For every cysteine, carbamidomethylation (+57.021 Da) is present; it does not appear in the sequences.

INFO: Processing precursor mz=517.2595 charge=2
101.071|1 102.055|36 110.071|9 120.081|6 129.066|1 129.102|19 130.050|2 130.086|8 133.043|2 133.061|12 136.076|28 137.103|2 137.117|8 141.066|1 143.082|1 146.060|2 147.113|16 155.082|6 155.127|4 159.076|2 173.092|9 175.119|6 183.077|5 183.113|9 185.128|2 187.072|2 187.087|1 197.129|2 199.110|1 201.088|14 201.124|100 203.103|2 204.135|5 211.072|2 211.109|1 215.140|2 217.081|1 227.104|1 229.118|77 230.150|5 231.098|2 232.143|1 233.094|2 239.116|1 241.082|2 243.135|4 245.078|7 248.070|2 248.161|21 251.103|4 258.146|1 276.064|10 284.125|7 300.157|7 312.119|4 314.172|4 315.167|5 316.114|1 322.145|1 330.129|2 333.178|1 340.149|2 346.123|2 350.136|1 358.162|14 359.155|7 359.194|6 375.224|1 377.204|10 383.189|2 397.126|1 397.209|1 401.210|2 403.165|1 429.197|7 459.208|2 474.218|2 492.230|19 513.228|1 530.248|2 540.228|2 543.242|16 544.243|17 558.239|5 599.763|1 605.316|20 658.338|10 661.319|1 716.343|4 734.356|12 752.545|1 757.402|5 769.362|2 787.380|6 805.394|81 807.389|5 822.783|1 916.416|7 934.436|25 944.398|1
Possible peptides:
* VQ[Deamidated]AELDETK	99%
Mods: deamidation on Q2 | Calculated monoisotopic mass: 1032.4975 Da | Mass error: +6.7 ppm | Bonds covered: 8 of 8 | Taxon: Homo sapiens | Precursor neutral mass: 1032.504 Da
Ion assignments: 102.055: imm E | 129.102: y1-18 | 130.086: y1-17 | 147.113: y1 | 173.092: internal-Q[Deamidated]A-28 | 201.088: internal-Q[Deamidated]A | 201.124: a2 | 203.103: internal-ET-28 | 211.109: b2-18 | 215.140: internal-EL-28 | 217.081: internal-DE-28 | 229.118: b2 | 230.150: y2-18 | 231.098: internal-ET | 243.135: internal-EL | 245.078: internal-DE | 248.161: y2 | 300.157: b3 | 312.119: internal-Q[Deamidated]AE-18 | 314.172: internal-AEL | 330.129: internal-Q[Deamidated]AE | 340.149: internal-ELD-18 | 346.123: internal-DET | 358.162: internal-ELD | 359.194: y3-18 | 377.204: y3 | 429.197: b4 | 459.208: y8-17(2+) | 474.218: y4-18 | 492.230: y4 | 605.316: y5 | 716.343: y6-18 | 734.356: y6 | 787.380: y7-18 | 805.394: y7 | 934.436: y8

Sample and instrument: Taxonomy: Homo sapiens. The sample: material: formalin-fixed paraffin-embedded tumor tissue; clinical group: diffuse large B-cell lymphoma; mixed: patient tumor and super-SILAC cell line standard; extract: tryptic peptides, strong anion exchange fractionation. Peptides were produced with trypsin as the protease. The fragments were produced by HCD.